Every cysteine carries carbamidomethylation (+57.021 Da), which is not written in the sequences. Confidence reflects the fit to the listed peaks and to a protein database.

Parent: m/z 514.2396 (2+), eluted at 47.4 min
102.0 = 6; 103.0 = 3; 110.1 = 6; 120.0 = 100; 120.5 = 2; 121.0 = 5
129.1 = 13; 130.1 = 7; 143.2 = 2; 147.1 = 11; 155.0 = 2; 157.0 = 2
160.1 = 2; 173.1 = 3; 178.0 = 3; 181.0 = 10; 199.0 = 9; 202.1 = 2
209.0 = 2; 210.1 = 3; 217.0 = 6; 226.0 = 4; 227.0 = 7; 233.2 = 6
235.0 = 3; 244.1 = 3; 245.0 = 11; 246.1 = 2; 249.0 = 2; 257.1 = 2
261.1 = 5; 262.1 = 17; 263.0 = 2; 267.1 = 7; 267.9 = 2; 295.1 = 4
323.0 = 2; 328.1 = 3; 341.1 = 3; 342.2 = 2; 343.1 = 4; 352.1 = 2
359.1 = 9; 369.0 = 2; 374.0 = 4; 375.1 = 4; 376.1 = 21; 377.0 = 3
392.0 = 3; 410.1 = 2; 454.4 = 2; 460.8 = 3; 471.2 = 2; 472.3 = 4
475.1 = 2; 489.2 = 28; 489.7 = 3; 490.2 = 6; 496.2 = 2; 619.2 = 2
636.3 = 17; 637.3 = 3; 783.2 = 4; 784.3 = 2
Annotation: 147.1 y1 +K, 262.1 y2 +D, 376.1 y3 +N, 489.2 y4 +L, 636.3 y5 +F, 245.0 b2 +ED, 392.0 b3 +F, 129.1 y1-H2O, 244.1 y2-H2O, 359.1 y3-NH3, 472.3 y4-NH3, 227.0 b2-H2O, 374.0 b3-H2O, 102.0 a1, 217.0 a2, 120.0 imm(F), 377.0 y3 iso1, 637.3 y5 iso1
Peptide call: EDFFLNDK
Chance of being right: 99%
Calculated mass: 1026.4658 Da | Precursor error: -1.1 ppm | Neutral mass: 1026.465 Da | Stretches of unproven order: E1-D2

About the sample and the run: Proteolysis was carried out with trypsin. MS2 fragmentation method: HCD. Fragments were measured at unit resolution, so match them within 0.5 m/z.